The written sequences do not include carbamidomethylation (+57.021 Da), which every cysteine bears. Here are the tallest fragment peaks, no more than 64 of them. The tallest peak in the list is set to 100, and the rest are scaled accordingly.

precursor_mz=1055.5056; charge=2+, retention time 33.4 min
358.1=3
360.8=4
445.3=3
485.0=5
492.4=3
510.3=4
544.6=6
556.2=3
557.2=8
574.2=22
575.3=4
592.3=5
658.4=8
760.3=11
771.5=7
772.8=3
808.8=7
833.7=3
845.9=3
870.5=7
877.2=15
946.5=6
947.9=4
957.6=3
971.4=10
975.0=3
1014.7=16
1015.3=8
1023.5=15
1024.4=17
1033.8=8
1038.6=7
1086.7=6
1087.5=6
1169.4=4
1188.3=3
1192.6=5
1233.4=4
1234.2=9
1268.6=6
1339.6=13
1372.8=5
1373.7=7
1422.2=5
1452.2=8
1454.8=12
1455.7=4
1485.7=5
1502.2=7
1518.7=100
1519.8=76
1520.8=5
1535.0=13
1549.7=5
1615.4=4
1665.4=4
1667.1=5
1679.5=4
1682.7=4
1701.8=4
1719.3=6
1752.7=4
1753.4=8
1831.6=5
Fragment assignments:
- 658.4: y6
- 771.5: y7
- 870.5: y8
- 971.4: y9
- 1086.7: y10
- 1518.7: y14
- 760.3: y14^2+
- 1752.7: y16
- 947.9: y18^2+
- 358.1: b5
- 445.3: b6
- 592.3: b7
- 877.2: b10
- 1024.4: b11
- 1339.6: b14
- 574.2: b7-18
- 1549.7: b16-17
- 575.3: b7-18 iso1
- 1519.8: y14 iso1
Peptide candidates:
1. SGAAASM(+15.99)PGMM(+15.99)DTVLNLGLNK - good, 85%
2. SGAAASM(+15.99)PGM(+15.99)MDTVLNLGLNK - speculative, 10%
Localization is not certain.
PTMs: oxidation on M7 and oxidation on M11
Mass error: +2.9 ppm
Share of listed intensity explained: 54%
Bonds covered: 10 of 20
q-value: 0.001
From protein: Pyruvate, phosphate dikinase (Tb11.02.4150, Q385E1)
Location: 98-118
Taxon: Trypanosoma brucei
Precursor neutral mass: 2108.997 Da

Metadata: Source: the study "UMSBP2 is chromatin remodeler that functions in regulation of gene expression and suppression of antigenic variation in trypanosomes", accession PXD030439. Sample: Trypanosoma brucei. Conditions of this sample: material: cell lysate; treatment: affinity pull-down with TbUMSBP2 bait; extract: high-salt eluate, SDS-PAGE gel band, tryptic digest. The digestion used trypsin. Tandem mass spectra were obtained on LTQ Orbitrap by means of CID fragmentation. Fragment m/z values are accurate only to about 0.5.